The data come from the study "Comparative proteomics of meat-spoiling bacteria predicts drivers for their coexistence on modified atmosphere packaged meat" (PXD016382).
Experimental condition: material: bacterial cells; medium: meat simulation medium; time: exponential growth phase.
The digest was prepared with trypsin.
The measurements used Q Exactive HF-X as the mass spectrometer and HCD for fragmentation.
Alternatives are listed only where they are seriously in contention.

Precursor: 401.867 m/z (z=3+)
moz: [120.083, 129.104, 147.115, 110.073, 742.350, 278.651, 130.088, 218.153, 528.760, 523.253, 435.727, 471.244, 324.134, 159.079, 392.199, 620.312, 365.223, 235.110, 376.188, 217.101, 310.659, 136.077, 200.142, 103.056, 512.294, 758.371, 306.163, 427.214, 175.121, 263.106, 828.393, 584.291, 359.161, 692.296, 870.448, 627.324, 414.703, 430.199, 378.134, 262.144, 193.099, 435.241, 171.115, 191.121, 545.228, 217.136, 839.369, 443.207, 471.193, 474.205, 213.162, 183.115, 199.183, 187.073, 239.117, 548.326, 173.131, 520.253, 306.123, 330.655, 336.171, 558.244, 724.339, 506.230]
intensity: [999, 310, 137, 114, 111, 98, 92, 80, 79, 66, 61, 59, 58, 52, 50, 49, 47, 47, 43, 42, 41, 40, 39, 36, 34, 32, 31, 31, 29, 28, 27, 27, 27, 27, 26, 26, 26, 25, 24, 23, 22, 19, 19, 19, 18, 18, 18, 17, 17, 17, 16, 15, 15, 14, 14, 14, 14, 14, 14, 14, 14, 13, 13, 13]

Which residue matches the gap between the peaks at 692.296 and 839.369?
The gap is 147.073, which matches phenylalanine (F), residue mass 147.068.

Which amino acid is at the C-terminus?
Lysine, K.

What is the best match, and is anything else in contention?
FDAKDDFFAK
ID confidence: secure
Competing matches: none found

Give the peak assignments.
120.08 (imm(F)), 129.10 (y1-H2O), 147.12 (y1), 742.35 (y6), 130.09 (y1-NH3), 218.15 (y2), 528.76 (y9(2+)), 435.73 (y7(2+)), 471.24 (y8(2+)), 159.08 (int(DA-CO)), 365.22 (y3), 235.11 (a2), 200.14 (y2-H2O), 512.29 (y4), 427.21 (y7-NH3(2+)), 263.11 (b2), 359.16 (int(KDD)), 692.30 (b6), 870.45 (y7), 627.32 (y5), 430.20 (int(DAKD)), 378.13 (int(DDF)), 839.37 (b7), 183.12 (y3(2+)), 187.07 (int(DA)), 724.34 (y6-H2O), 506.23 (int(KDDF))